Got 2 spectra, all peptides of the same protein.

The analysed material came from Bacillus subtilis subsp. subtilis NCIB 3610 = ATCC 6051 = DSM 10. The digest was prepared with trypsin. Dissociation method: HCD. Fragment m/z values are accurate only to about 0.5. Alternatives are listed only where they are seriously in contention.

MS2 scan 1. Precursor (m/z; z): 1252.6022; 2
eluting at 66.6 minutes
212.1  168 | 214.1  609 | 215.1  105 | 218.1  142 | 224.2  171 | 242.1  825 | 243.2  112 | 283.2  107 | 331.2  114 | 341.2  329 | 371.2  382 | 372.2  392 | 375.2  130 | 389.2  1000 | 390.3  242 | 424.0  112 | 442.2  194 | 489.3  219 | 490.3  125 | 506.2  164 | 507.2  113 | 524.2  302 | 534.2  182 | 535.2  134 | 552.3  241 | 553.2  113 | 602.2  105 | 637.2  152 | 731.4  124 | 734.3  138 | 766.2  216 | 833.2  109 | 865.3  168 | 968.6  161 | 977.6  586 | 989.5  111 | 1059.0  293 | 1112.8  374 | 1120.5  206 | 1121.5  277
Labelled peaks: 218.1 [y2 +AK], 331.2 [y3 +L], 489.3 [y5 +SA], 731.4 [y7 +EI], 989.5 [y9 +EE], 1120.5 [y10 +M], 242.1 [b2 +QI], 389.2 [b3 +F], 552.3 [b4 +Y], 224.2 [b2-H2O], 371.2 [b3-H2O], 372.2 [b3-NH3], 534.2 [b4-H2O], 214.1 [a2], 390.3 [b3 isotope], 553.2 [b4 isotope]
Interpretation: QIFYPNETYEVMEEEISALAK, 0.99

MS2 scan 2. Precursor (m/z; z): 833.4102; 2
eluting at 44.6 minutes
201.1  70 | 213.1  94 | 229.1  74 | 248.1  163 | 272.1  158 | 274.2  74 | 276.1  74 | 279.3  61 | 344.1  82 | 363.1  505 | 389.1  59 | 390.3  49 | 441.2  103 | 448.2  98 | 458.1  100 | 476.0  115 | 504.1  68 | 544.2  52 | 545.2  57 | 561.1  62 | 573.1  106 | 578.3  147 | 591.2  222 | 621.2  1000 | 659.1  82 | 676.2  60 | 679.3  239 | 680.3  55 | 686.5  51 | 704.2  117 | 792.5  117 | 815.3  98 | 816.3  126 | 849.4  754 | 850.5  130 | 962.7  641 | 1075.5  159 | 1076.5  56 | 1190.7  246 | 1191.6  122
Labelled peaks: 578.3 [y5], 679.3 [y6 +T], 792.5 [y7 +L], 849.4 [y8 +G], 962.7 [y9 +I], 1075.5 [y10 +I], 1190.7 [y11 +D], 248.1 [b2 +SC[Carbamidomethyl]], 363.1 [b3 +D], 476.0 [b4 +I], 591.2 [b5 +D], 704.2 [b6 +I], 458.1 [b4-H2O], 573.1 [b5-H2O], 686.5 [b6-H2O], 448.2 [a4], 676.2 [a6], 680.3 [y6 isotope], 850.5 [y8 isotope], 1076.5 [y10 isotope], 1191.6 [y11 isotope]
Interpretation: SC[Carbamidomethyl]DIDIIGLTSTSQR, 0.99

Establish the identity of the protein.
Putative sugar kinase YoaC (yoaC, O34861).

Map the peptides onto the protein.
SCDIDIIGLTSTSQR (70-84), QIFYPNETYEVMEEEISALAK (307-327).

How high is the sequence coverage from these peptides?
7% (36 of 487 residues).